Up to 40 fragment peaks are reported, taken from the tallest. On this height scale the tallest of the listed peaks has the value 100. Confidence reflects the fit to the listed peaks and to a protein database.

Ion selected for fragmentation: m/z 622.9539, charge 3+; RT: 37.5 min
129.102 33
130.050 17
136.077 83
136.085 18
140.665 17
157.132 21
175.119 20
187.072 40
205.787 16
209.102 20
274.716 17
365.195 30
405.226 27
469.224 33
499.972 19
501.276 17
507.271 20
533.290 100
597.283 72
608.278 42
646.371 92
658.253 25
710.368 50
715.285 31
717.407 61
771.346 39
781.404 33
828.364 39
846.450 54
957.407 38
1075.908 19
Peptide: IGGHGGEYGEEALQRM[+15.9949]F
Assignment confidence: 99%
Mods: oxidation on M16
Formula: C80H119N23O27S
Calculated monoisotopic mass: 1865.8366 Da
Explained intensity: 64%
Cleavages seen: 9 of 16
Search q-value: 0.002
Cleavage: one end was not made by the enzyme
Residues the ladder does not order: I1-H4, G5-E7, R15-F17
Annotated peaks: imm(Y) at 136.08, internal GE at 187.07, b4 at 365.20, y3-CH4SO at 405.23, y3 at 469.22, y4 at 597.28, b7 at 608.28, y5-CH4SO at 646.37, y5 at 710.37, y6-CH4SO at 717.41, b8 at 771.35, y6 at 781.40, b9 at 828.36, y7-CH4SO at 846.45, b10 at 957.41

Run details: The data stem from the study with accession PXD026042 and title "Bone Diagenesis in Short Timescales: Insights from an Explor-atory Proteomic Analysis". The sample originates from Rattus rattus. Exploratory bottom-up proteomics of rat limb bones to see how post-mortem conditions affect bone protein decay over short forensic timescales. Whole carcasses and excised fleshed limbs were exposed on a plastic surface, and defleshed bones were buried in soil. Samples were retrieved at intervals over 28 weeks, with 0-week controls. Digestion protease: trypsin. The instrument in this experiment was Q Exactive HF.